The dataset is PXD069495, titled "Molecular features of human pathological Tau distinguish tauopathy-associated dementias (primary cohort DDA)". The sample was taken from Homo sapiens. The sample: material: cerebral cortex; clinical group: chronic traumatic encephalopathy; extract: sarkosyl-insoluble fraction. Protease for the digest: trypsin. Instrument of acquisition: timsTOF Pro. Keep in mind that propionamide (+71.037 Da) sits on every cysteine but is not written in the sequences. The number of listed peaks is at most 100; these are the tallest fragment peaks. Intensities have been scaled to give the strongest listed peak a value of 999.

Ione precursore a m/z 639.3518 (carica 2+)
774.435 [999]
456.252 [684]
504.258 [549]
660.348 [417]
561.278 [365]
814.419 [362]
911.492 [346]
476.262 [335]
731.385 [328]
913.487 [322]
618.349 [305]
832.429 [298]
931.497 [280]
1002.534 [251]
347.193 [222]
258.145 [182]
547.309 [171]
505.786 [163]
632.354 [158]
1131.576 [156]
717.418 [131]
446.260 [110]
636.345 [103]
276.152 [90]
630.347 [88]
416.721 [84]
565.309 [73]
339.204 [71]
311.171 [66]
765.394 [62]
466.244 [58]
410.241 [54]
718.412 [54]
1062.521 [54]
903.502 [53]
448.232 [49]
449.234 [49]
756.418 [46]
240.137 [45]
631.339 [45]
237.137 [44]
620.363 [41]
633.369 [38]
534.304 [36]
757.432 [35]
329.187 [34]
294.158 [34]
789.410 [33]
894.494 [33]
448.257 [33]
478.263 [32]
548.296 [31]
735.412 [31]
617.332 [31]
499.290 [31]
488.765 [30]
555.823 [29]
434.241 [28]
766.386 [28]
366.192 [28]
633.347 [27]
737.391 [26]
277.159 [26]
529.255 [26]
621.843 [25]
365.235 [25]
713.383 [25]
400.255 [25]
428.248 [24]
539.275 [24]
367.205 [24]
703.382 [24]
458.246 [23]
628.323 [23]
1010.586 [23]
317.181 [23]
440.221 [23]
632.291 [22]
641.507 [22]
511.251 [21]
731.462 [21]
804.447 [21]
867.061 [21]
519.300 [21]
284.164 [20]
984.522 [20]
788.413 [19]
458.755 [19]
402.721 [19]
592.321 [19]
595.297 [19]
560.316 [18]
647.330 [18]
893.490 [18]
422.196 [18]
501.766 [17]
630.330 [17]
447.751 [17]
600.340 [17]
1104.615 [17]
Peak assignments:
| m/z | ion |
|---|---|
| 276.15 | y2+ |
| 347.19 | y3+ |
| 446.26 | y4+ |
| 547.31 | y5+ |
| 618.35 | y6+ |
| 717.42 | y7+ |
| 774.44 | y8+ |
| 911.49 | y9+ |
| 456.25 | y9++ |
| 505.79 | y10++ |
| 367.21 | b4+ |
| 504.26 | b5+ |
| 561.28 | b6+ |
| 660.35 | b7+ |
| 731.39 | b8+ |
| 366.19 | b8++ |
| 832.43 | b9+ |
| 416.72 | b9++ |
| 931.50 | b10+ |
| 466.24 | b10++ |
| 1002.53 | b11+ |
| 501.77 | b11++ |
| 1131.58 | b12+ |
| 258.15 | y2-H2O+ |
| 329.19 | y3-H2O+ |
| 428.25 | y4-H2O+ |
| 600.34 | y6-H2O+ |
| 756.42 | y8-H2O+ |
| 893.49 | y9-H2O+ |
| 713.38 | b8-H2O+ |
| 814.42 | b9-H2O+ |
| 913.49 | b10-H2O+ |
| 984.52 | b11-H2O+ |
| 240.14 | a3+ |
| 339.20 | a4+ |
| 476.26 | a5+ |
| 632.35 | a7+ |
| 903.50 | a10+ |
| 630.35 | precursor-H2O++ |
| 294.16 | int VHG |
Peptide: (pyro)-EGVVHGVATVAEK (likely)
Neutral mass: 1276.689 Da